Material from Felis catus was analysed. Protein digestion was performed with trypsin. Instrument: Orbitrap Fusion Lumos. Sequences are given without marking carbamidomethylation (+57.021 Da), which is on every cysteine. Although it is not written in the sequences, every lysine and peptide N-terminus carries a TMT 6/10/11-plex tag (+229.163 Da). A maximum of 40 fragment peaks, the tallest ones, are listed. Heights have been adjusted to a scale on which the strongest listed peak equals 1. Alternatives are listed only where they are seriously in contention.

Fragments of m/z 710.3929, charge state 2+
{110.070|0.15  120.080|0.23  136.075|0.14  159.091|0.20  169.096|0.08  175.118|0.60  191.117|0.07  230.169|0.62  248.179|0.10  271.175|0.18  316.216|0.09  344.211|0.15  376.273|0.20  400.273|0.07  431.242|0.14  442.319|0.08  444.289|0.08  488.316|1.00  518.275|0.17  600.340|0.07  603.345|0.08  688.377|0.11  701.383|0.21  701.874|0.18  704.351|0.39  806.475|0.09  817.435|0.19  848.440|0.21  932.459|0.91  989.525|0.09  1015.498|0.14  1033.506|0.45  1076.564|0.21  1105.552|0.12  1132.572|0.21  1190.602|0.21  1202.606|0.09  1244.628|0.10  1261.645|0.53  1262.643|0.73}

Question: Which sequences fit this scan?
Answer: NSSWLDTVIR
Est. probability: 0.99

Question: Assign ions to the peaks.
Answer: 175.118 = y1, 488.316 = y4, 603.345 = y5, 989.525 = y8, 1076.564 = y9, 344.211 = b1, 431.242 = b2, 518.275 = b3, 704.351 = b4, 817.435 = b5, 932.459 = b6, 1033.506 = b7, 1132.572 = b8, 271.175 = y2-NH3, 1015.498 = b7-H2O, 316.216 = a1, 701.383 = p-H2O++, 701.874 = p-NH3++, 159.091 = imm(W), 230.169 = whole tag

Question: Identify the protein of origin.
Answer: Acetyltransferase component of pyruvate dehydrogenase complex (DLAT, A0ABI7ZC99), residues 495 to 504.

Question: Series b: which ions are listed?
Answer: b1, b2, b3, b4, b5, b6, b7 and b8.

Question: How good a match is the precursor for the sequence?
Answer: Theory gives m/z 710.3933; the error is then -0.6 ppm.

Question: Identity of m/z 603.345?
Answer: Peak at m/z 603.345, assigned y5: the last 5 residues (DTVIR), charge 1+.